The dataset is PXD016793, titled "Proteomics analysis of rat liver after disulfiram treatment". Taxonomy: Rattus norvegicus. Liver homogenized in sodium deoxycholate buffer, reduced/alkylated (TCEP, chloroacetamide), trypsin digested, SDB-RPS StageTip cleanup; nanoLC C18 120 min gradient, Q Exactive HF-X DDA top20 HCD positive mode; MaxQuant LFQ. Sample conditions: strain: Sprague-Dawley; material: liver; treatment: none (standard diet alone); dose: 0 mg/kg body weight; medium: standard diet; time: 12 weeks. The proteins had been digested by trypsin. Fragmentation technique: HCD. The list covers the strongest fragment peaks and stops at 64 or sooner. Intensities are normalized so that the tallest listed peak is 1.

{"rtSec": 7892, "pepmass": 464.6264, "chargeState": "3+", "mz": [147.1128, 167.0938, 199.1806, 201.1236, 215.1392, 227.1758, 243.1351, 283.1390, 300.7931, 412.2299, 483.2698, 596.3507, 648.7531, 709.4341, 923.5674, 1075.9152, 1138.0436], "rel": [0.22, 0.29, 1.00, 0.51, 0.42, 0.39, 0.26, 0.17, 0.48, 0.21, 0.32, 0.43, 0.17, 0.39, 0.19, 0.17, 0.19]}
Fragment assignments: 147.1128 [y1] | 412.2299 [y3] | 483.2698 [y4] | 596.3507 [y5] | 709.4341 [y6] | 923.5674 [y8] | 227.1758 [b2] | 199.1806 [a2] | 215.1392 [internal TL] | 243.1351 [internal LE]
Likeliest peptide: ILLETLLLAAH(+57.02)K - 0.70